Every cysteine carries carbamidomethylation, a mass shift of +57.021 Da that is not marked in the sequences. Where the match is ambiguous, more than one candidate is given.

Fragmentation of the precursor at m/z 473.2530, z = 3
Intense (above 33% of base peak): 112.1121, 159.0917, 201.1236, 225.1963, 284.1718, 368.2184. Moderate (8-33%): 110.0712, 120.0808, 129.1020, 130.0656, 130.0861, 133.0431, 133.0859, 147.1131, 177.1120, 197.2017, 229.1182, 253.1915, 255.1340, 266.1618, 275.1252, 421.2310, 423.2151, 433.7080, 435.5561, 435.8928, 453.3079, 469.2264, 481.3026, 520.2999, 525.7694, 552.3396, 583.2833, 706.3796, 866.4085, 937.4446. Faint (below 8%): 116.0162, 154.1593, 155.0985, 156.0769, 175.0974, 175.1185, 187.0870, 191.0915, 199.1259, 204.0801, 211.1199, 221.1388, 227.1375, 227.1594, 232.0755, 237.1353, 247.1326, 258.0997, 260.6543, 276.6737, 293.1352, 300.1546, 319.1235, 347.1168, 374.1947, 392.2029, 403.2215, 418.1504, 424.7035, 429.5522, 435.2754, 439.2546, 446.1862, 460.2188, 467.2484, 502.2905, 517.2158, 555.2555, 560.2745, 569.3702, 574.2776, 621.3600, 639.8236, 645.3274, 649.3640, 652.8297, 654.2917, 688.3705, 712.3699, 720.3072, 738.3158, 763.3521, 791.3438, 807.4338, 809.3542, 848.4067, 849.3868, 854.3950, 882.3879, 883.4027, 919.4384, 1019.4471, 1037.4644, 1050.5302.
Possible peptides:
#1 [Delta:H(2)C(2)]-ILDIACWVHHK (0.90)
Mods: an acetaldehyde adduct on the N-terminus; Precursor error: +2.5 ppm; Intensity explained: 79%; Cleavages seen: 10 of 10; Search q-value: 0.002; Source protein: Cathepsin D (Ctsd, P18242); Protein positions: 112-122; Taxon: Mus musculus; Neutral mass: 1416.737 Da; Stretches of unproven order: none
Assigned peaks:
Imm-H	110.0712
a1	112.1121
y1-H2O	129.1020
y1-NH3	130.0861
Imm-C(cam)	133.0431
y1	147.1131
Imm-W	159.0917
internal LD-CO	201.1236
internal AC-CO	204.0801
y3 2+	211.1199
a2	225.1963
internal LD	229.1182
internal AC	232.0755
internal VH	237.1353
internal HH-CO	247.1326
b2	253.1915
y4 2+	260.6543
y2-H2O	266.1618
internal HH	275.1252
y2	284.1718
internal DIA	300.1546
internal CW-CO	319.1235
internal CW	347.1168
b3	368.2184
internal VHH	374.1947
y3-H2O	403.2215
y3	421.2310
internal WVH	423.2151
y6 2+	433.7080
internal CWV	446.1862
a4	453.3079
p-H2O 3+	467.2484
y7 2+	469.2264
b4	481.3026
y4-H2O	502.2905
y4	520.2999
y8 2+	525.7694
b5	552.3396
internal WVHH	560.2745
y9-H2O 2+	574.2776
y9 2+	583.2833
y10 2+	639.8236
y5	706.3796
b6	712.3699
y6-NH3	849.3868
y6	866.4085
y7	937.4446
y8	1050.5302

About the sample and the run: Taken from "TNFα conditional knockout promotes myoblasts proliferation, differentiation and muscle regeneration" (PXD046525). The sample was prepared from Mus musculus. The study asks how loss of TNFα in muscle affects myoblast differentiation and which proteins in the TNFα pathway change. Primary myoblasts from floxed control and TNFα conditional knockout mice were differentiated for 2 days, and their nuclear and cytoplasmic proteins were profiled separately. Sample details: material: primary myoblasts; genotype: floxed control (Tnf flox); time: 2 days differentiation; extract: cytoplasmic protein fraction. Digestion: trypsin. Instrument: Orbitrap Exploris 480, HCD.